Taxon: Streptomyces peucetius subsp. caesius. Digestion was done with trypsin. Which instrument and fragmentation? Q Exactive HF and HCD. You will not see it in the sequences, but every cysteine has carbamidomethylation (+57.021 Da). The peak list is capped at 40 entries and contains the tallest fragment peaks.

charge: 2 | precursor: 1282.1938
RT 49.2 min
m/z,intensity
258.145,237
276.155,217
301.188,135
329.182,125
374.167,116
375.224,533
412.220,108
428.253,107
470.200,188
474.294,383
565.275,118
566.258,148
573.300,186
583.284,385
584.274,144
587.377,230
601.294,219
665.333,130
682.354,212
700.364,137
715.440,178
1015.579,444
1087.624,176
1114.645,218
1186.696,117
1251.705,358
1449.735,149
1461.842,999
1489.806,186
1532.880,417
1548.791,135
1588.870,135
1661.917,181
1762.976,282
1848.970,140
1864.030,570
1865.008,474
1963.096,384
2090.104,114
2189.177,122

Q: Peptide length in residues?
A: Length: 25 residues.

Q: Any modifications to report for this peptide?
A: Modifications to report: none.

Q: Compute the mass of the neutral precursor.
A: (m/z − 1.00728) × 2 = 2562.373 Da.

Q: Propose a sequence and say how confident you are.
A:
  GSQTGGIVTTEAPIHVSNVQLVVEK (prob. 99%)

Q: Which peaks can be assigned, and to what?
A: 258.145 -> y2-H2O; 276.155 -> y2; 329.182 -> int TGGI; 374.167 -> b4; 375.224 -> y3; 470.200 -> b6-H2O; 474.294 -> y4; 573.300 -> a7; 583.284 -> b7-H2O; 584.274 -> b7-NH3; 587.377 -> y5; 601.294 -> b7; 682.354 -> b8-H2O; 700.364 -> b8; 715.440 -> y6; 1015.579 -> y9; 1114.645 -> y10; 1251.705 -> y11; 1449.735 -> b15; 1461.842 -> y13; 1532.880 -> y14; 1548.791 -> b16; 1661.917 -> y15; 1762.976 -> y16; 1864.030 -> y17; 1963.096 -> y18; 2090.104 -> b21; 2189.177 -> b22

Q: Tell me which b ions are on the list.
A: b4, b7, b8, b15, b16, b21 and b22.

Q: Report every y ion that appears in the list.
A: y2, y3, y4, y5, y6, y9, y10, y11, y13, y14, y15, y16, y17 and y18.